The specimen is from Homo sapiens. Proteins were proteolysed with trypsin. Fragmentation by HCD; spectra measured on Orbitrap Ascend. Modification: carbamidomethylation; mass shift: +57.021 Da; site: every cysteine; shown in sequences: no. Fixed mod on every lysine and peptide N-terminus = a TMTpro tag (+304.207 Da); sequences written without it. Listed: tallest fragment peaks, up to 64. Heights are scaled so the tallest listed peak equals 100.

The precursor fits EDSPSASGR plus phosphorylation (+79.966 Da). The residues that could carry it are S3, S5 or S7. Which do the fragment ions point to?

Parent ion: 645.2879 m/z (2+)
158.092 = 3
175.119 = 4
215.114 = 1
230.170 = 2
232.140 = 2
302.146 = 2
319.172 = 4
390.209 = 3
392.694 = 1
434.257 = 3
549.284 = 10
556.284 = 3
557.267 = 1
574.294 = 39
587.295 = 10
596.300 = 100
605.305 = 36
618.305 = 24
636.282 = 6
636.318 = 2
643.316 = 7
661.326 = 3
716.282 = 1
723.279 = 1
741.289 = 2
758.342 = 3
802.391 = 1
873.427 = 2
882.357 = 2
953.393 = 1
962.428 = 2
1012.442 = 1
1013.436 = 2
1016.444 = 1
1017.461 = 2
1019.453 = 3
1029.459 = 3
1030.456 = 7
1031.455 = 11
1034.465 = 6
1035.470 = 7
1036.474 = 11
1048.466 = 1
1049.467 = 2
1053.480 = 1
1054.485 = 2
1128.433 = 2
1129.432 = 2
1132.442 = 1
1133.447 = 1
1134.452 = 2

The modified residue is S3: EDS[+79.9663]PSASGR. The observation of y6 at 574.294 and b3 at 716.282 is consistent with S3 and inconsistent with S5. y3 at 319.172, y4 at 390.209 and y6 at 574.294 can be matched with the modification on S3, but not with it on S7.

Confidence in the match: 99%
Annotation: 158.09 is y1-NH3, 175.12 is y1, 215.11 is y2-NH3, 232.14 is y2, 302.15 is y3-NH3, 319.17 is y3, 390.21 is y4, 434.26 is b1, 549.28 is b2, 556.28 is y6-H2O, 557.27 is y6-NH3, 574.29 is y6, 596.30 is p-H3PO4²⁺, 618.31 is b3-H3PO4, 636.28 is p-H2O²⁺, 643.32 is y7-H3PO4, 716.28 is b3, 723.28 is y7-H2O, 741.29 is y7, 758.34 is y8-H3PO4, 802.39 is b5-H3PO4, 873.43 is b6-H3PO4, 882.36 is b5-H2O, 953.39 is b6-H2O